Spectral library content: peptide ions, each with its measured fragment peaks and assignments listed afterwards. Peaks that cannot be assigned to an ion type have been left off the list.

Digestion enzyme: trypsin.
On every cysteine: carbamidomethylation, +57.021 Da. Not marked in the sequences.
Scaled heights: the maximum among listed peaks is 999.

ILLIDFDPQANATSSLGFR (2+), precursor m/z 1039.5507
340.253 → 510 "b3"
378.128 → 69 "internal DFD"
379.211 → 62 "y3"
482.241 → 108 "internal PQANA"
491.216 → 103 "internal IDFD"
492.298 → 65 "y4"
568.372 → 80 "b5"
579.328 → 93 "y5"
624.820 → 66 "y12^2"
666.366 → 161 "y6"
838.426 → 103 "y8"
952.475 → 103 "y9"
1023.524 → 202 "y10"
1151.593 → 71 "y11"
1248.625 → 999 "y12"
1363.666 → 166 "y13"
Match probability: 99%